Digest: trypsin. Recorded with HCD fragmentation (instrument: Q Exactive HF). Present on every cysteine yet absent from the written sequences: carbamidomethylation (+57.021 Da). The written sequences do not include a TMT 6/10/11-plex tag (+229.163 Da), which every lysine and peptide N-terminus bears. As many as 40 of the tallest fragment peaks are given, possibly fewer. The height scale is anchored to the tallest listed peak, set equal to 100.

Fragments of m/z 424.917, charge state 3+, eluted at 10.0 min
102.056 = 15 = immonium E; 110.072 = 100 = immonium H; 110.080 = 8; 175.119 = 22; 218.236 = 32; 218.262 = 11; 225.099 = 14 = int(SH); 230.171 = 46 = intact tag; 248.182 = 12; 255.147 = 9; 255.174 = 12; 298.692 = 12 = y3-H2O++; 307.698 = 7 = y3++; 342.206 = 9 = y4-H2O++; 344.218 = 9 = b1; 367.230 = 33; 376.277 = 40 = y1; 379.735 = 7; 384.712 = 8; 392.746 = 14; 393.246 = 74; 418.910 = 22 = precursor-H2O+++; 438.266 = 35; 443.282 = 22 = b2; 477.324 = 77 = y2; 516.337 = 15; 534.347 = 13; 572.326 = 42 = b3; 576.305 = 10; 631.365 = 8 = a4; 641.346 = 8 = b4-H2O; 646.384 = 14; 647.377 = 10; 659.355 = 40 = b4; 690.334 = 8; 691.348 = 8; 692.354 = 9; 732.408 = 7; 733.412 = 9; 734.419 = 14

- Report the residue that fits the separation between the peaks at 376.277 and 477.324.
  The interval measures 101.047 and matches threonine (T), residue mass 101.048.

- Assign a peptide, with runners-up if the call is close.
  NVESHTK (0.99)

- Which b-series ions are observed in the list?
  b1, b2, b3 and b4.

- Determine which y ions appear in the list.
  y1, y2 and y3.

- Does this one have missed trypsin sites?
  No missed cleavages.